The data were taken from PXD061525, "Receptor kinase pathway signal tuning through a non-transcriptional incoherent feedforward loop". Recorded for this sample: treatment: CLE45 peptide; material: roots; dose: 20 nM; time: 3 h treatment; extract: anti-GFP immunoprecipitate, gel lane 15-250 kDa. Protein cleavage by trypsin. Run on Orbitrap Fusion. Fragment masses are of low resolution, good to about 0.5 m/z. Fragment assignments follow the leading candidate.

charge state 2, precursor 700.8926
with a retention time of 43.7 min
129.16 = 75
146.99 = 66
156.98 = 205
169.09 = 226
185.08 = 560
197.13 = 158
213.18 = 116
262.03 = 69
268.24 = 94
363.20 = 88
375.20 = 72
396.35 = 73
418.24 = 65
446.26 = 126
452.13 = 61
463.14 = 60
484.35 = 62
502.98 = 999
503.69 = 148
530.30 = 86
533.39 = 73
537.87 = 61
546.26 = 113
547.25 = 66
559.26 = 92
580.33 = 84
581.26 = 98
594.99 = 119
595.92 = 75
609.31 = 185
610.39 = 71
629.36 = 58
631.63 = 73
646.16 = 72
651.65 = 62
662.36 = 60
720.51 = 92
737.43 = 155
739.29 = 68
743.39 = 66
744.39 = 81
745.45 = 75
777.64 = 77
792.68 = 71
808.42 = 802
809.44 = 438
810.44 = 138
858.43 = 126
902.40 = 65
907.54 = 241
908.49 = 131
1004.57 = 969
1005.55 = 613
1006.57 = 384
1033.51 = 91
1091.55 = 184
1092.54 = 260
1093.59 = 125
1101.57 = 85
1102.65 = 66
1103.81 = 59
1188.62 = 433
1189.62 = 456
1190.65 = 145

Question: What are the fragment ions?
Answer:
146.99	y1 +K
262.03	y2 +D
375.20	y3 +L
446.26	y4 +A
609.31	y5 +Y
737.43	y6 +Q
808.42	y7 +A
907.54	y8 +V
1004.57	y9 +P
502.98	y9 2+
1091.55	y10 +S
546.26	y10 2+
1188.62	y11 +P
594.99	y11 2+
213.18	b2 +VL
129.16	y1-H2O
185.08	a2
610.39	y5 M+1
809.44	y7 M+1
908.49	y8 M+1
1005.55	y9 M+1

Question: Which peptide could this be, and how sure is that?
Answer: VLPSPVAQYALDK (confident, 99%)

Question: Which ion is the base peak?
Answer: What appears at m/z 502.98 is y9 2+, namely the last 9 residues (PVAQYALDK), charge 2+.

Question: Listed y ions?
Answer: y1, y2, y3, y4, y5, y6, y7, y8, y9, y10 and y11.

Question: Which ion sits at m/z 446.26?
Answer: Peak at m/z 446.26, assigned y4: the last 4 residues (ALDK), charge 1+.